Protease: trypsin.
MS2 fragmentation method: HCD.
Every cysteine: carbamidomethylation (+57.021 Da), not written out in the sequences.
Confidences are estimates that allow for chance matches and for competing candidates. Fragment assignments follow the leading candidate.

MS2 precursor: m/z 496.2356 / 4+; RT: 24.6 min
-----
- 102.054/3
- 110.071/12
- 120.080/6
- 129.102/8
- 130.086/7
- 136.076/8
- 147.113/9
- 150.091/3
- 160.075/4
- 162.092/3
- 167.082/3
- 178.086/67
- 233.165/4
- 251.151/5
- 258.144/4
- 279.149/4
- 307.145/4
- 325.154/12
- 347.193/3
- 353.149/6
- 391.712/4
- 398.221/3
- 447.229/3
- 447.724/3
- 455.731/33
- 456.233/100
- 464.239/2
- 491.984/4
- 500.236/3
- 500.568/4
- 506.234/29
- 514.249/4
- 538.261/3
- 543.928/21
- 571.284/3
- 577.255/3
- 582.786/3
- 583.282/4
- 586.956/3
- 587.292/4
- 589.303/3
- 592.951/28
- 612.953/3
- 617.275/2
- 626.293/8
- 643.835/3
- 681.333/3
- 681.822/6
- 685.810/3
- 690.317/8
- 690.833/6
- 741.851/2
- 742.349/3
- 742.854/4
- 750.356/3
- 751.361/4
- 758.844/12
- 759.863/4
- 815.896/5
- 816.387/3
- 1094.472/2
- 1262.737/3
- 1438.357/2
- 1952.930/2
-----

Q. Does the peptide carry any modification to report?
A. Yes, the following: acetylation on the N-terminus.

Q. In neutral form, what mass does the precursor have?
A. It is 1980.913 Da, since (m/z − 1.00728) × 4 gives that value.

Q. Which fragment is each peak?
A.
mz,ion
147.113,y1
347.193,y3
162.092,y4+++
307.145,y5++
514.249,y8++
626.293,y10++
690.317,y11++
758.844,y12++
506.234,y12+++
543.928,y13+++
592.951,y14+++
353.149,b2
500.236,b11+++
129.102,y1-H2O
130.086,y1-NH3
258.144,y2-H2O
617.275,y10-H2O++
178.086,a1
325.154,a2
491.984,parent-NH3++++
251.151,LH internal
398.221,FLH internal
102.054,E immonium
110.071,H immonium
120.080,F immonium
136.076,Y immonium
500.568,b11+++ 13C

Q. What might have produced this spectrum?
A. (+42.01)-YFLHQSHEEREHAEK - secure, 99%

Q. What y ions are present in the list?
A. y1, y3, y4, y5, y8, y10, y11, y12, y13 and y14.

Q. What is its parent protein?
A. Ferritin heavy chain (FTH1, P02794), residues 55 to 69.

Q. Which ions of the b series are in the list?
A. b2 and b11.